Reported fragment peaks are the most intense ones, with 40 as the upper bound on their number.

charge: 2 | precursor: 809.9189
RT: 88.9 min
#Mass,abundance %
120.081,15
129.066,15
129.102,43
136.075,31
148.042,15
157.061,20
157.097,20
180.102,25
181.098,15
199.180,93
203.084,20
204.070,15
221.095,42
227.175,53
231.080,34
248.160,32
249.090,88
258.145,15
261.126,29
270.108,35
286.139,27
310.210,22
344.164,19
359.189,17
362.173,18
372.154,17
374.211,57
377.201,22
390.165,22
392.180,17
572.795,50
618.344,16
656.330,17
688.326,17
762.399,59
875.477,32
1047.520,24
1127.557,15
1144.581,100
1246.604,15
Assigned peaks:
y3 377.201
y5 618.344
y7 762.399
y8 875.477
y10 1047.520
y11 1144.581
y11^2 572.795
b2 227.175
b3 374.211
y1-H2O 129.102
y3-H2O 359.189
y11-NH3 1127.557
y13-NH3^2 688.326
b3-CH4SO 310.210
a2 199.180
int(M(ox)T-CO) 221.095
int(M(ox)T-H2O) 231.080
int(M(ox)T) 249.090
int(LGS) 258.145
int(LM(ox)) 261.126
int(PGD) 270.108
int(GDL) 286.139
int(LM(ox)T-H2O) 344.164
int(LM(ox)T) 362.173
Peptide: LLM(ox)TPGDLGSLQE(me)SK - toss-up; else LLM(ox)TPGDLGSLQESK(me) - long shot
Positional isomers that this scan does not fully resolve.

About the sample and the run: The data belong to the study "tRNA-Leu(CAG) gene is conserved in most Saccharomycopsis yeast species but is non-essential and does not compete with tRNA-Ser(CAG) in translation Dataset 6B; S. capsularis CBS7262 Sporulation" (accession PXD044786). Source species: Saccharomycopsis capsularis. Cells scraped from YM agar after 24 days at 25°C; PreOmics iST lysis and LysC/trypsin digestion, with or without iST pseudo-fractionation; nanoLC C18 with 60 or 180 min gradient; Q Exactive DDA top-12 HCD. Protease for the digest: trypsin. Data were collected with HCD fragmentation on Q Exactive.